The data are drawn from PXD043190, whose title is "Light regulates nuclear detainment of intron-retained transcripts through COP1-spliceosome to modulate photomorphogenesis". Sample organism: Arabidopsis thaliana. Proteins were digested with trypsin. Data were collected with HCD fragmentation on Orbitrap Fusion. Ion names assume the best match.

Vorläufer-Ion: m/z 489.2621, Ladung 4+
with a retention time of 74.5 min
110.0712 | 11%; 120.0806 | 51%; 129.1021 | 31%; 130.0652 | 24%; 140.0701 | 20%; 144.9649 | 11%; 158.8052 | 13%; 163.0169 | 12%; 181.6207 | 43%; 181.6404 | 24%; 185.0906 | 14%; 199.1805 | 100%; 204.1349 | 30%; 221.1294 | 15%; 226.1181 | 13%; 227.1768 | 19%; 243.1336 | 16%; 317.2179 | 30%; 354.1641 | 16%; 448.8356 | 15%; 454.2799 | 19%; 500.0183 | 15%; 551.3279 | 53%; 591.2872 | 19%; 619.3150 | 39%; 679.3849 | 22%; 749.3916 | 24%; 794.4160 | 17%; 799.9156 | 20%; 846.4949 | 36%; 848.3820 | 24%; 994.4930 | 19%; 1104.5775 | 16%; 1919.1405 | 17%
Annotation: 204.1349 y2 | 317.2179 y3 | 454.2799 y4 | 551.3279 y5 | 679.3849 y6 | 794.4160 y7 | 994.4930 y9 | 619.3150 y11++ | 749.3916 y13++ | 799.9156 y14++ | 227.1768 b2 | 129.1021 y1-H2O | 1104.5775 y10-H2O | 199.1805 a2 | 226.1181 int QP | 243.1336 int IE | 110.0712 immonium H | 120.0806 immonium F
Best candidate: LIETFLDKAEDQPHIGK, probability 0.99
Mods: none | Calculated monoisotopic mass: 1953.0207 Da | Precursor error: -0.7 ppm | Intensity explained: 63% | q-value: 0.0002 | From protein: Protein EXPORTIN 1A (XPO1, Q9SMV6) | Species: Arabidopsis thaliana | Observed mass: 1953.019 Da | Residues the ladder does not order: F5-L6, D7-K8, A9-E10, G16-K17